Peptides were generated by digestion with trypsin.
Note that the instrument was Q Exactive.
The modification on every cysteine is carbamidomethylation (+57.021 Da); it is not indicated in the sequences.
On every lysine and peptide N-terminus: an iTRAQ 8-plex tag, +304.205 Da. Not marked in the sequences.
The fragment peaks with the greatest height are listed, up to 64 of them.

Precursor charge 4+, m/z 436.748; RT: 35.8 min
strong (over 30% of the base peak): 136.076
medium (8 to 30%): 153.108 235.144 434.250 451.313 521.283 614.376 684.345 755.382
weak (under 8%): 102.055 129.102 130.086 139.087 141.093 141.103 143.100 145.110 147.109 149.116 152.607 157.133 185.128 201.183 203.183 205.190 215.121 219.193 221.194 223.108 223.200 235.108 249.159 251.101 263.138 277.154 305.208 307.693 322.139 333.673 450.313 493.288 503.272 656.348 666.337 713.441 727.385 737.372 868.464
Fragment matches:
451.313  y1
614.376  y2
307.693  y2 2+
713.441  y3
434.250  b1
521.283  b2
684.345  b3
755.382  b4
868.464  b5
503.272  b2-H2O
666.337  b3-H2O
737.372  b4-H2O
493.288  a2
656.348  a3
727.385  a4
157.133  int. AI-CO
185.128  int. AI
223.108  int. SY-CO
235.108  int. YA
235.144  int. YV-CO
249.159  int. IY-CO
251.101  int. SY
263.138  int. YV
277.154  int. IY
322.139  int. SYA
102.055  immonium E
136.076  immonium Y
305.208  cleaved tag
Suggested sequence: ESYAIYVYK, very high
PTMs: only the fixed ones
Calculated mass: 1742.9704 Da
Explained intensity: 78%
Bonds covered: 8 of 8
Organism: Ctenopharyngodon idella
Measured neutral mass: 1742.963 Da
Order not fixed by the main ion series: none